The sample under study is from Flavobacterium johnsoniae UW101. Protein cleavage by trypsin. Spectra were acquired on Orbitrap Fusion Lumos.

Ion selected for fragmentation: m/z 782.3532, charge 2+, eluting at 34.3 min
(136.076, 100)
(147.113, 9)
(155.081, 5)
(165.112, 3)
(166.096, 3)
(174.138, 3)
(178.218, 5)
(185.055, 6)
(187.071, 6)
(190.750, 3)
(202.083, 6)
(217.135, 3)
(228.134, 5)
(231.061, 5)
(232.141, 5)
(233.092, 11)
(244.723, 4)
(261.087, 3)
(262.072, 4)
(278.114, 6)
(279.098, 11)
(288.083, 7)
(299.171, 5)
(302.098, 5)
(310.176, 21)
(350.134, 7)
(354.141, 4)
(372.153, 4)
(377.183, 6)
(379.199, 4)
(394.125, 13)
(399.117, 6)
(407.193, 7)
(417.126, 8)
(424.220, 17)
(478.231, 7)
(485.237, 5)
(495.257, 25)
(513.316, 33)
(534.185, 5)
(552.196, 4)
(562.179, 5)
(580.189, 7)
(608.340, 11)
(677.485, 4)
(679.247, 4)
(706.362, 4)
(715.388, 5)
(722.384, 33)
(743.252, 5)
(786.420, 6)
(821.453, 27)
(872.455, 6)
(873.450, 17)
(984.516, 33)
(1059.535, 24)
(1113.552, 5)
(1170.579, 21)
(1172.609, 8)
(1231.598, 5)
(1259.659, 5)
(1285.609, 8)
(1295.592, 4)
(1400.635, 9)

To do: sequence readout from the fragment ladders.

The 2+ precursor ion, m/z 782.3532, has neutral mass 1562.692 Da.

Take water plus a proton (19.018) as the start and read the y series from the C-terminus:
y1 147.113: +128.095 = K
y2 310.176: +163.063 = Y
y3 424.220: +114.044 = N
y4 495.257: +71.037 = A
y5 608.340: +113.083 = L/I
y6 722.384: +114.044 = N
y7 821.453: +99.069 = V
y8 984.516: +163.063 = Y
y9 1113.552: +129.036 = E
y10 1170.579: +57.027 = G
y11 1285.609: +115.030 = D
y12 1400.635: +115.026 = a gap consistent with D
Subtract the last y ion from the whole peptide (MH+): 163.06 = Y

b series, read from the N-terminus, beginning at a proton (1.007):
b2 279.098: +278.091 = a gap (could be D + Y, or F + M, or M + M(+15.99), in either order)
b3 394.125: +115.027 = D
b(n) 580.189: +186.064 = a gap (could be W, or A + D, or E + G, in either order)
b(n) 743.252: +163.063 = Y

These singly charged ions give only part of the sequence: Y[115.026 Da]DGEYVNLANYK. L is written for L/I.

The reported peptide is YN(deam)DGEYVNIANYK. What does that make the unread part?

N(deam) accounts for the 115.026 gap (calc. 115.027).
The peptide's calculated mass is 1562.689 Da.

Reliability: 98%
Fragment assignments: immonium Y 136.076; y(1) 147.113; internal-GE 187.071; internal-NI 228.134; internal-N(deam)D 231.061; b(2)-H2O 261.087; b(2)-NH3 262.072; internal-NY 278.114; b(2) 279.098; internal-N(deam)DG 288.083; internal-NIA 299.171; internal-DGE 302.098; y(2) 310.176; internal-GEY 350.134; internal-YVN 377.183; b(3) 394.125; y(3)-NH3 407.193; internal-N(deam)DGE 417.126; y(3) 424.220; y(4)-NH3 478.231; y(4) 495.257; a(5) 552.196; b(5)-H2O 562.179; b(5) 580.189; y(5) 608.340; y(6) 722.384; b(6) 743.252; y(7) 821.453; y(8) 984.516; y(9) 1113.552; y(10) 1170.579; y(11) 1285.609; y(12) 1400.635